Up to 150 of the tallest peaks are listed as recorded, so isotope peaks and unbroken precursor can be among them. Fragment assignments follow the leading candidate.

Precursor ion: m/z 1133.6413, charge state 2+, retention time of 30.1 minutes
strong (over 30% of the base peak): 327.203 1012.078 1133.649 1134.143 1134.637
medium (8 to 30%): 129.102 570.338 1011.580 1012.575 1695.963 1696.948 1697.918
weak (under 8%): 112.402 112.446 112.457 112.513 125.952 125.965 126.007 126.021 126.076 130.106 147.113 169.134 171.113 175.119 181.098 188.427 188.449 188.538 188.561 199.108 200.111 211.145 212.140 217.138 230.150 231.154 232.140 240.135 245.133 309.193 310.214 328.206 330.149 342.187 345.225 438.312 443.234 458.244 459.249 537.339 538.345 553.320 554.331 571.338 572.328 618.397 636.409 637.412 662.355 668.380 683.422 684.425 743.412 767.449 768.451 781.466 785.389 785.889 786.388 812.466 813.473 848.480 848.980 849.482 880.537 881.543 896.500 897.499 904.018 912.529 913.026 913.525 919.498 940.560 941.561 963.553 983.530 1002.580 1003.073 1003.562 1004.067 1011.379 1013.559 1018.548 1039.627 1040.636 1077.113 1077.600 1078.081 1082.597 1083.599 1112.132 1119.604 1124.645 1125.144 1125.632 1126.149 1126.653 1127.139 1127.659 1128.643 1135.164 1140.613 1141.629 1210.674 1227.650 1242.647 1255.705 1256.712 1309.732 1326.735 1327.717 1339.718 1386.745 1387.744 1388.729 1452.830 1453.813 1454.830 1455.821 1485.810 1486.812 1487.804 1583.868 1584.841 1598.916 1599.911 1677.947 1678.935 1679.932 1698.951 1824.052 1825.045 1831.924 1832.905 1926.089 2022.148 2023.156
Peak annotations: 175.119 y1; 232.140 y2; 345.225 y3; 570.338 y5; 683.422 y6; 812.466 y7; 940.560 y8; 1039.627 y9; 1126.653 y10; 1255.705 y11; 1386.745 y12; 1485.810 y13; 743.412 y13^2; 1598.916 y14; 1695.963 y15; 848.480 y15^2; 1824.052 y16; 912.529 y16^2; 2022.148 y18; 1077.113 y19^2; 245.133 b2; 342.187 b3; 443.234 b4; 668.380 b6; 781.466 b7; 880.537 b8; 1011.580 b9; 1140.613 b10; 1227.650 b11; 1326.735 b12; 1583.868 b14; 1696.948 b15; 1677.947 y15-18; 904.018 y16-17^2; 1002.580 y18-18^2; 1003.073 y18-17^2; 553.320 b5-18; 1678.935 b15-18; 217.138 a2; 1124.645 precursor-18^2; 1125.144 precursor-17^2; 171.113 internal LG; 181.098 internal PT-18; 199.108 internal PT; 211.145 internal PL; 212.140 internal TK-18; 230.150 internal TK; 309.193 internal PTK-18; 310.214 internal PLV; 327.203 internal PTK; 330.149 internal MPT; 438.312 internal KPLV; 458.244 internal MPTK; 537.339 internal PTKPL; 636.409 internal PTKPLV; 200.111 internal PT+i; 231.154 internal TK+i; 328.206 internal PTK+i; 459.249 internal MPTK+i; 538.345 internal PTKPL+i; 571.338 y5+i; 637.412 internal PTKPLV+i; 684.425 y6+i; 813.473 y7+i; 848.980 y15^2+i; 849.482 y15^2+2i; 881.543 b8+i; 913.026 y16^2+i; 913.525 y16^2+2i; 941.561 y8+i; 1012.575 b9+i; 1040.636 y9+i; 1127.659 y10+i; 1256.712 y11+i; 1387.744 y12+i; 1486.812 y13+i; 1487.804 y13+2i; 1599.911 y14+i; 1679.932 b15-18+i; 1825.045 y16+i; 2023.156 y18+i
Sequence: LMPTKPLVMESVKEIPQLGR
Estimated confidence: 99%
Elemental formula: C101H176N26O28S2; Cleavages seen: 18 of 19; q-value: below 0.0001; From protein: Elongation factor 1-alpha (tuf, Q6LXI1); Position in protein: 386-405; Taxon: Methanococcus maripaludis; Measured neutral mass: 2265.268 Da

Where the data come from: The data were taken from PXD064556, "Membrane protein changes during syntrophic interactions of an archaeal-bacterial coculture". Species listed for the study: Nitratidesulfovibrio vulgaris str. Hildenborough and Methanococcus maripaludis S2. Sample details: treatment: monoculture; material: whole cells; medium: CCMA medium, anaerobic, 37 °C; time: stationary phase. Proteins were cut into peptides with trypsin. Spectra from Orbitrap Exploris 480, fragmentation method HCD.